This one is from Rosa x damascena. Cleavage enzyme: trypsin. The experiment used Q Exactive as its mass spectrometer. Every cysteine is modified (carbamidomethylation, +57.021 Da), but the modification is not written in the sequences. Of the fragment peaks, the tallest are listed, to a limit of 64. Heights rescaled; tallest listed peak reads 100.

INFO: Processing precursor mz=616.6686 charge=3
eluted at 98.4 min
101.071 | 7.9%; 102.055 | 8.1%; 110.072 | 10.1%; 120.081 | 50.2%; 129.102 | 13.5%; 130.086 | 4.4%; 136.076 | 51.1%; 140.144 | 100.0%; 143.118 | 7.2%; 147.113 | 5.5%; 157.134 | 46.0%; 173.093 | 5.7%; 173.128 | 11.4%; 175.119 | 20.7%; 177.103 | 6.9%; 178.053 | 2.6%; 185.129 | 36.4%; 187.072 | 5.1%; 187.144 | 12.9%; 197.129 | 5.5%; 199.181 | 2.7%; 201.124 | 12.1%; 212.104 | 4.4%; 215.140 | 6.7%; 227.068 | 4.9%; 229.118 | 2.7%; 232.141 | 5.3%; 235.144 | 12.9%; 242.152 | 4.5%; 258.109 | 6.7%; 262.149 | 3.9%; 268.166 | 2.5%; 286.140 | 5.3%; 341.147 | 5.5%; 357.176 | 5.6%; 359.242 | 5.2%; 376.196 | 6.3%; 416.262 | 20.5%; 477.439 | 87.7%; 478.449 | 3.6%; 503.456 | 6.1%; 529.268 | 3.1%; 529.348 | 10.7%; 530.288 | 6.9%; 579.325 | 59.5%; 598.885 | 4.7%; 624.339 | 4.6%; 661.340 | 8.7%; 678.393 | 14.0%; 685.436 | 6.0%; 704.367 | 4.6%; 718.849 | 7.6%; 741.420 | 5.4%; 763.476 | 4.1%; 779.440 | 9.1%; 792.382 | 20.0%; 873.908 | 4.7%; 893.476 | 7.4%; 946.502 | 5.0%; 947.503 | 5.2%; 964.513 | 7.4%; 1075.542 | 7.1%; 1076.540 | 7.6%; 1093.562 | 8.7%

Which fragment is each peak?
{"y5+": 579.325, "Y immonium": 136.076, "a2+": 157.134, "b2+": 185.129, "y1+": 175.119, "y4+": 416.262, "y6+": 678.393, "y7+": 779.440, "y10+": 1093.562, "E immonium": 102.055, "y10-NH3+": 1076.540, "y9+": 964.513, "y8+": 893.476, "y10-H2O+": 1075.542, "internal GEA": 258.109, "internal VGEA": 357.176, "internal VGE": 286.140, "y9-NH3+": 947.503, "y3+": 359.242, "y9-H2O+": 946.502, "b7-H2O+": 624.339, "internal GAL": 242.152}

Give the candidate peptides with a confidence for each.
AIVGEATIEANTVYGALR 0.99

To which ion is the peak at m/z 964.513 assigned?
It is y9+ at m/z 964.513: the last 9 residues (ANTVYGALR), charge 1+.

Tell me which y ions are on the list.
y1, y3, y4, y5, y6, y7, y8, y9 and y10.